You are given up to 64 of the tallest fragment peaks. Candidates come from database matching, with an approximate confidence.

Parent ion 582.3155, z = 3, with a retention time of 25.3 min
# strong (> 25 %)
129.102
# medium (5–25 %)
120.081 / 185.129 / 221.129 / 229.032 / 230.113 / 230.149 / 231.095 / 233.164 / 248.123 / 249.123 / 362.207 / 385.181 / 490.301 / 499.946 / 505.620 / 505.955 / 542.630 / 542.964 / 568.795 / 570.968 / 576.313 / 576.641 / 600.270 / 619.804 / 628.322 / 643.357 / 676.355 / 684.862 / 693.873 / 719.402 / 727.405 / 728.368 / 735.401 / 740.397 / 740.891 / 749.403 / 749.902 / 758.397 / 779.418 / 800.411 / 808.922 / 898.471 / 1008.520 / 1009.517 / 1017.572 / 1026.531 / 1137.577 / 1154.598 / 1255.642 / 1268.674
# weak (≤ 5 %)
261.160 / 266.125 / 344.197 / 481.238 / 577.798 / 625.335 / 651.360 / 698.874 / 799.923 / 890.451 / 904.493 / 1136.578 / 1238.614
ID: KTFITQQGIKSQHQT
Conf.: very high
Alternative assignments: none close
Elemental formula: C76H125N23O24
Theoretical neutral mass: 1743.9268 Da
Share of listed intensity explained: 65%
Bond coverage: 12 of 14
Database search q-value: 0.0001
Source protein: AP-2 complex subunit mu (AP2M1, Q96CW1)
Neutral mass: 1743.925 Da
Residues the ladder does not order: S11-Q12, Q14-T15
Peak labels: 120.08 immonium F, 221.13 internal-TF-CO, 230.11 y(2)-H2O, 230.15 b(2), 231.10 y(2)-NH3, 233.16 internal-FI-CO, 248.12 y(2), 249.12 internal-TF, 261.16 internal-FI, 266.13 internal-QH, 344.20 internal-TFI-H2O, 362.21 internal-TFI, 385.18 y(3), 490.30 b(4), 568.80 y(10)-H2O 2+, 576.31 precursor-H2O 3+, 576.64 precursor-NH3 3+, 577.80 y(10) 2+, 600.27 y(5), 619.80 y(11)-NH3 2+, 628.32 y(11) 2+, 676.36 y(12)-NH3 2+, 684.86 y(12) 2+, 719.40 b(6), 728.37 y(6), 740.89 b(13)-NH3 2+, 749.40 b(13) 2+, 749.90 b(13) 2+ iso1, 758.40 y(13) 2+, 799.92 y(14)-H2O 2+, 800.41 y(14)-NH3 2+, 808.92 y(14) 2+, 898.47 y(8), 904.49 b(8), 1008.52 y(9)-H2O, 1009.52 y(9)-H2O iso1, 1017.57 b(9), 1026.53 y(9), 1136.58 y(10)-H2O, 1137.58 y(10)-H2O iso1, 1154.60 y(10), 1238.61 y(11)-NH3, 1255.64 y(11)

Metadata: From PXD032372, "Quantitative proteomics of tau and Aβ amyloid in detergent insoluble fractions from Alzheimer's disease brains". Origin (species): Homo sapiens. Experimental condition: material: frontal cortex; clinical group: Alzheimer's disease. Protease used: Lys-N. Fragmentation by HCD; spectra measured on Orbitrap Eclipse.